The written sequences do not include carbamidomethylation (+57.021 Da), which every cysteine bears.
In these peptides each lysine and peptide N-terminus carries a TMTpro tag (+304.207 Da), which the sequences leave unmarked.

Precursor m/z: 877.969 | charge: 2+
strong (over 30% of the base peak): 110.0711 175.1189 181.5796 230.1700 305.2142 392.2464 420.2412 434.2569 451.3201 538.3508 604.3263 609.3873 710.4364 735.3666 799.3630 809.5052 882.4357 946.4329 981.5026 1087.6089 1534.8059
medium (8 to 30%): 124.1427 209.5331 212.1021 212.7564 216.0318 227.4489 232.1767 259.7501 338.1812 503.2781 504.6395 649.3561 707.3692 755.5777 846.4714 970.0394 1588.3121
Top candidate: DM(ox)TMFVTASK (prob. 0.85) / DMTM(ox)FVTASK (prob. 0.15)
Mods: oxidation on M2 | Chemical formula: C64[13C]14H129N13[15N]4O23S2 | Calculated mass: 1753.9240 Da
Peak labels, assuming the first:
305.2142	intact tag
392.2464	a1
420.2412	b1
451.3201	y1
503.2781	b2-CH4SO
538.3508	y2
604.3263	b3-CH4SO
609.3873	y3
710.4364	y4
735.3666	b4-CH4SO
799.3630	b4
809.5052	y5
882.4357	b5-CH4SO
946.4329	b5
981.5026	b6-CH4SO
1087.6089	y7

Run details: Sample origin: Mus musculus. Sample conditions: material: chondrocytes; extract: total protein (unenriched); fraction: 08. Cleaved with trypsin. Mass spectrometer: Orbitrap Fusion Lumos.